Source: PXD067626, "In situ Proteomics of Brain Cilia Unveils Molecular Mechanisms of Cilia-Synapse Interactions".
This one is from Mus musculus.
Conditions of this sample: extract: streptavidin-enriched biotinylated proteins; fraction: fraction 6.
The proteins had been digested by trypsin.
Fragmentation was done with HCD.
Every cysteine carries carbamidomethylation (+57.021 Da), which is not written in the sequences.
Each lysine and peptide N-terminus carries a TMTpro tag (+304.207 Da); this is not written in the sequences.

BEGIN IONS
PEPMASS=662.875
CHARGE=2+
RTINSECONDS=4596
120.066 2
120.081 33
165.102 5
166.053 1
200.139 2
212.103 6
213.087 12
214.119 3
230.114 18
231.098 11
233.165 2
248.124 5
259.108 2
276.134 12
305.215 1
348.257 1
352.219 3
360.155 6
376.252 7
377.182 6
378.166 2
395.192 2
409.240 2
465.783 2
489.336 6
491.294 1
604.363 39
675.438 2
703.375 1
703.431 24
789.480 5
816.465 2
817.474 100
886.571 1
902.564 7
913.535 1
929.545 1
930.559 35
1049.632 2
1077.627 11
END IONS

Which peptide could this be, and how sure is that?
ALDVNIFQT, confident, 99%

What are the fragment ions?
120.066 -> y1+, 120.081 -> Imm-F, 214.119 -> VN internal, 230.114 -> y2-H2O+, 231.098 -> y2-NH3+, 248.124 -> y2+, 276.134 -> FQ internal, 305.215 -> tag ion, 348.257 -> a1+, 376.252 -> b1+, 377.182 -> y3-H2O+, 378.166 -> y3-NH3+, 395.192 -> y3+, 489.336 -> b2+, 604.363 -> b3+, 675.438 -> a4+, 703.375 -> y6-H2O+, 703.431 -> b4+, 789.480 -> a5+, 817.474 -> b5+, 902.564 -> a6+, 913.535 -> b6-NH3+, 930.559 -> b6+, 1049.632 -> a7+, 1077.627 -> b7+

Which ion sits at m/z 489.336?
The identity of the m/z 489.336 peak is b2+: the first 2 residues (AL), charge 1+.

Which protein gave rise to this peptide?
Protein transport protein Sec31A (Sec31a, Q3UPL0), residues 127 to 135.

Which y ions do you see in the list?
y1, y2 and y3.

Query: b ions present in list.
b1, b2, b3, b4, b5, b6 and b7.